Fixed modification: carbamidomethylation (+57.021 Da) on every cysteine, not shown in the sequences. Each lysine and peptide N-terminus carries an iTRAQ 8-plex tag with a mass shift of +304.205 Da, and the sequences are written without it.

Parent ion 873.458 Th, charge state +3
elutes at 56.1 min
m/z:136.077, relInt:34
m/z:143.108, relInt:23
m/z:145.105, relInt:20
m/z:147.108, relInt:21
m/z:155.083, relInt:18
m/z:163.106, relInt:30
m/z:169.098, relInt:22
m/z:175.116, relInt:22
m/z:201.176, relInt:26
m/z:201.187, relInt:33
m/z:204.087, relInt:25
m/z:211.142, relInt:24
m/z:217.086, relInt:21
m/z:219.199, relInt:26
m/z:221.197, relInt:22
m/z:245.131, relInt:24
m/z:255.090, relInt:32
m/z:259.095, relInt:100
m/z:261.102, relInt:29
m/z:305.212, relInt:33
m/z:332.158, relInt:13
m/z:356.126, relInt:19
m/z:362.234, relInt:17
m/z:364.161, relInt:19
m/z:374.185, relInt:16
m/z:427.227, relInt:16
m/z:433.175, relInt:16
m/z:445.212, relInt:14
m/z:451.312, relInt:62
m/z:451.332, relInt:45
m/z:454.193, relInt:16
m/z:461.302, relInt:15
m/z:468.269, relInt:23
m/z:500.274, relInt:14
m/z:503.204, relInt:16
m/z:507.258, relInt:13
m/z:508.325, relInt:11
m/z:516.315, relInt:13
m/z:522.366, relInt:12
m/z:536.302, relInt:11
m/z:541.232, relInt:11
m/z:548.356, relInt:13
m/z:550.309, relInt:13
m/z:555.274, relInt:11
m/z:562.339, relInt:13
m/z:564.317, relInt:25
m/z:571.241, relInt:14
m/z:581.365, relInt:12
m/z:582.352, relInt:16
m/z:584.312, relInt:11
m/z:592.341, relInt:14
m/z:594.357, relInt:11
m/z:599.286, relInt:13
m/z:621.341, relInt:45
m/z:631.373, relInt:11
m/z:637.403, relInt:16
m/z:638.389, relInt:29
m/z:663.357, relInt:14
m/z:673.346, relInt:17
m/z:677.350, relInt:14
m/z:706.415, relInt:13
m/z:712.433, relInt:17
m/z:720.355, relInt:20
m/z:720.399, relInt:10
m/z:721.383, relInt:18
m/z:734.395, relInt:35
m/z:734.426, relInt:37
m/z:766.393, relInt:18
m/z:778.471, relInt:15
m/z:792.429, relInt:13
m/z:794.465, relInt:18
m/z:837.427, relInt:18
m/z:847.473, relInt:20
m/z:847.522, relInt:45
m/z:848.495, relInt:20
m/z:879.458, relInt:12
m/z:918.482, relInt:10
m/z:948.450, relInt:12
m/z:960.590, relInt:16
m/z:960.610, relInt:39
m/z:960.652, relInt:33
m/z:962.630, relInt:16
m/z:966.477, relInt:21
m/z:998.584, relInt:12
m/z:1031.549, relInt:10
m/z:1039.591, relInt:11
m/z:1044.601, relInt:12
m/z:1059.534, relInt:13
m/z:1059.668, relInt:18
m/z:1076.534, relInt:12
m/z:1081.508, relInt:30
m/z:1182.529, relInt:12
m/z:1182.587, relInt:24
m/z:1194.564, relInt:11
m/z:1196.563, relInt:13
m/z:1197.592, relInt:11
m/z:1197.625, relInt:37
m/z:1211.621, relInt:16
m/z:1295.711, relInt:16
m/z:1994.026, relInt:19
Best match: GAMGILLVYDVTDESSFNNIR
Assignment confidence: high
Modified residues: only the fixed ones
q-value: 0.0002
Identified fragments:
136.08: imm. Y
175.12: y1
362.23: b1
564.32: b3
621.34: b4
663.36: y5
734.43: b5
837.43: y7
847.52: b6
948.45: y8-H2O
960.59: b7
966.48: y8
1059.67: b8
1081.51: y9
1182.53: y10

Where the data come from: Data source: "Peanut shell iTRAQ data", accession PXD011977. The sample was prepared from Arachis hypogaea. Conditions of this sample: run type: fraction series; material: shell; extract: high-pH reversed-phase peptide fraction; itraq channels: mixed treatment conditions. Protease for the digest: trypsin. Run on TripleTOF 5600.